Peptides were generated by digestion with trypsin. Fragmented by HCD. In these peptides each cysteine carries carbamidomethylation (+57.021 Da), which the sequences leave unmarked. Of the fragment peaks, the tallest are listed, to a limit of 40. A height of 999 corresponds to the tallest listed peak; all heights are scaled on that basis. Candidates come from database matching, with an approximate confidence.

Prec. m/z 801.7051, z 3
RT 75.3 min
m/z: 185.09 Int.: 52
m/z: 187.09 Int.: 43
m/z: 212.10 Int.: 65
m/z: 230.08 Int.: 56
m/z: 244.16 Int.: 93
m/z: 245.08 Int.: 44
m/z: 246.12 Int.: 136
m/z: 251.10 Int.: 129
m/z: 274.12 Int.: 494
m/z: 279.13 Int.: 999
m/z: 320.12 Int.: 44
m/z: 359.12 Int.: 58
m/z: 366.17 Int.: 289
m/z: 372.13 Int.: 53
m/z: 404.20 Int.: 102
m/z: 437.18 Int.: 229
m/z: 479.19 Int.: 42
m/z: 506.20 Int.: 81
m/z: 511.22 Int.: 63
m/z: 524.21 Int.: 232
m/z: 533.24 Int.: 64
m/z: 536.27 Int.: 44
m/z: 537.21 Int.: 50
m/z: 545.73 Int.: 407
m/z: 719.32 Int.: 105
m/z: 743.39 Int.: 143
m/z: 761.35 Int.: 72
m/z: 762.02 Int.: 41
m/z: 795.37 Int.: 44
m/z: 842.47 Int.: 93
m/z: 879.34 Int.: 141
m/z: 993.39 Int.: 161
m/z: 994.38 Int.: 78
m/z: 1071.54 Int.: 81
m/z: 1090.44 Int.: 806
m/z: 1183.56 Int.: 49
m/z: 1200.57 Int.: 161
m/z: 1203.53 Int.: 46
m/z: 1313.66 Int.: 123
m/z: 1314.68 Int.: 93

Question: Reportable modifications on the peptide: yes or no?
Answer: No, none to report.

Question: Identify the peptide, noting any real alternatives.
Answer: {"IKESEGVVNDELPNCWECPK": "99%"}

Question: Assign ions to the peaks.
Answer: internal PN 212.10 | internal ND 230.08 | y2 244.16 | internal DE 245.08 | internal NDE 359.12 | internal PNC 372.13 | y3 404.20 | y4 533.24 | b10++ 536.27 | y8-NH3++ 537.21 | y8++ 545.73 | y5 719.32 | b7 743.39 | y6 879.34 | y7 993.39 | b10 1071.54 | y8 1090.44 | b11 1200.57 | y9 1203.53 | b12 1313.66

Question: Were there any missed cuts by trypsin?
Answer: The sequence shows 1: after K2.